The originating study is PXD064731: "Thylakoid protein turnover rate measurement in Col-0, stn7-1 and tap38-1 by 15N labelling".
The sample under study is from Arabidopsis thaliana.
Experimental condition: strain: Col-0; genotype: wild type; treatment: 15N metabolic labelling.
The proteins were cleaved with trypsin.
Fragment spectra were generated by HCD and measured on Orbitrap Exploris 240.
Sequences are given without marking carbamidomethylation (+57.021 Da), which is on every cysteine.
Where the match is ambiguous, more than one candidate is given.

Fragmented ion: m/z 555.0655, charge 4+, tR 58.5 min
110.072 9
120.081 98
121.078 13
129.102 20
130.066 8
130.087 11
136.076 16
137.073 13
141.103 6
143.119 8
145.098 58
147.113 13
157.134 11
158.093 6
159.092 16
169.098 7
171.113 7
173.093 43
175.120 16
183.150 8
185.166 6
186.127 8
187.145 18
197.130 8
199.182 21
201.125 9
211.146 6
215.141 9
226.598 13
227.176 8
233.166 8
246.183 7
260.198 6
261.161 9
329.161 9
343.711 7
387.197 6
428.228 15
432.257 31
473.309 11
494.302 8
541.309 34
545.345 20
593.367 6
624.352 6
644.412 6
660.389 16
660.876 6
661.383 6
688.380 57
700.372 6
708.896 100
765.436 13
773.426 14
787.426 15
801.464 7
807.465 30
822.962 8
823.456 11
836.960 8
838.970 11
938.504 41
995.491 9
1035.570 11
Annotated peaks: 120.081 is imm(F), 136.076 is imm(Y), 143.119 is int. LG-CO, 158.093 is y1-NH3, 171.113 is int. LG, 175.120 is y1, 183.150 is int. LP-CO, 201.125 is int. SL, 211.146 is int. LP, 233.166 is int. LF-CO, 261.161 is int. LF, 329.161 is b3, 428.228 is b4, 432.257 is y4, 541.309 is b5, 545.345 is y5, 644.412 is y6, 660.389 is a6, 688.380 is b6, 700.372 is y12-NH3^2, 708.896 is y12^2, 765.436 is y13^2, 787.426 is b13^2, 801.464 is b7, 836.960 is b14^2, 838.970 is y14^2, 938.504 is y8, 1035.570 is y9
Possible peptides:
1. RGDVLFLPQRPYMVLGSLR, probability 99%
Molecular formula: C101H165N29O25S; Theoretical neutral mass: 2216.2252 Da; Error: +3.5 ppm; Bond coverage: 11 of 18